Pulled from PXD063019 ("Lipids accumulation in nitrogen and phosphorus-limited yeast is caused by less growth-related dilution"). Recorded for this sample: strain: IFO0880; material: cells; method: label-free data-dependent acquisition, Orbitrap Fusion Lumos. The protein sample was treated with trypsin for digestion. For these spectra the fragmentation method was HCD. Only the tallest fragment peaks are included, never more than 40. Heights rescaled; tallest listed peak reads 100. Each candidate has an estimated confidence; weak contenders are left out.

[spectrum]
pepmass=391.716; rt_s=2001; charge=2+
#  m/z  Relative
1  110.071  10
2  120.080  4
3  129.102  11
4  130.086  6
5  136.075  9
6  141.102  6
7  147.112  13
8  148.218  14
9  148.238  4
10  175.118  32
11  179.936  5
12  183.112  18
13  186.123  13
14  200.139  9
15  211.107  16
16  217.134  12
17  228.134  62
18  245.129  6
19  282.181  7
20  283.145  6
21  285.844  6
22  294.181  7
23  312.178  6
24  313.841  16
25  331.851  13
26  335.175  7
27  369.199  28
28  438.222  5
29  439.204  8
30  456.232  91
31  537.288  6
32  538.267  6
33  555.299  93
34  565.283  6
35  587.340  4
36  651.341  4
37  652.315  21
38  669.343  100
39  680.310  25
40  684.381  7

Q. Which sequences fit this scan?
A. INVSGHR - 99%

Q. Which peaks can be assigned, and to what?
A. 669.343 = y6, 555.299 = y5, 456.232 = y4, 228.134 = b2, 175.118 = y1, 369.199 = y3, 652.315 = y6-NH3, 211.107 = b2-NH3, 110.071 = imm. H, 200.139 = a2, 439.204 = y4-NH3, 335.175 = y6 2+, 312.178 = y2, 537.288 = y5-H2O, 438.222 = y4-H2O